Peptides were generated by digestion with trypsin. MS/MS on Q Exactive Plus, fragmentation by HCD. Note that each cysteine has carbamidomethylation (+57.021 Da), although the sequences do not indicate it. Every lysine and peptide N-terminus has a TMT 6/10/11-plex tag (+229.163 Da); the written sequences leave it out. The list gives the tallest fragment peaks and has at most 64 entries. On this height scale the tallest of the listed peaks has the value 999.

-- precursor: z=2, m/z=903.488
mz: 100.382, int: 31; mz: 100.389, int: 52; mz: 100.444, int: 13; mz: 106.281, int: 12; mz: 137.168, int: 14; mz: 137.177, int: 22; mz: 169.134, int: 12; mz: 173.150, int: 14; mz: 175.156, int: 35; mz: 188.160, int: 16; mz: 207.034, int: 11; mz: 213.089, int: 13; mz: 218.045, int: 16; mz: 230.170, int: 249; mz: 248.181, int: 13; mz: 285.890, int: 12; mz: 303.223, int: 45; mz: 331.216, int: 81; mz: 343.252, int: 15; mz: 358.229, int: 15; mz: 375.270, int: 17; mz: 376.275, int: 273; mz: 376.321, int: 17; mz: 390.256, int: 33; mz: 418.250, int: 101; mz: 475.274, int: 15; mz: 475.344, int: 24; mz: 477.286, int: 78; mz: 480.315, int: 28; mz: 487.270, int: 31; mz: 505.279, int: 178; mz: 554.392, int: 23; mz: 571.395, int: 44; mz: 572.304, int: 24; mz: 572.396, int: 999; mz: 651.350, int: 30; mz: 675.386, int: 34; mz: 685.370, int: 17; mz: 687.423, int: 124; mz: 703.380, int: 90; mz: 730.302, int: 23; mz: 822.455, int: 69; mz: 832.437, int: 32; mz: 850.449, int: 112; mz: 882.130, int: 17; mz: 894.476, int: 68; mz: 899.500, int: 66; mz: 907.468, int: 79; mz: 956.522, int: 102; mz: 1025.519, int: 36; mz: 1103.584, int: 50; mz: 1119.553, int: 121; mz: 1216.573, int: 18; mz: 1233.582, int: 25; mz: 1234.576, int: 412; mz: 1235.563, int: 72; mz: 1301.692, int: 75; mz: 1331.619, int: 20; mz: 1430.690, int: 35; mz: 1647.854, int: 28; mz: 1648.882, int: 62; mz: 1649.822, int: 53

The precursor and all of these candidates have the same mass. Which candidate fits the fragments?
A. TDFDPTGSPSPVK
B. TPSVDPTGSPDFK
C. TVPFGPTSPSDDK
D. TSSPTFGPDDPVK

(D)

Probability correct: 0.99
Ions assigned:
- 572.396: y3+
- 1234.576: b10+
- 376.275: y1+
- 230.170: intact tag
- 505.279: b3+
- 687.423: y4+
- 1119.553: b9+
- 850.449: b6+
- 956.522: y7+
- 418.250: b2+
- 703.380: b5+
- 331.216: b1+
- 907.468: b7+
- 477.286: a3+
- 1301.692: y10+
- 822.455: a6+
- 894.476: parent-H2O++
- 899.500: y6+
- 1103.584: y8+
- 303.223: a1+
- 1430.690: b12+
- 675.386: a5+
- 390.256: a2+
- 832.437: b6-H2O+
- 487.270: b3-H2O+
- 651.350: y10++
- 475.344: y2+
- 1331.619: b11+
- 1216.573: b10-H2O+
- 685.370: b5-H2O+
- 213.089: PD internal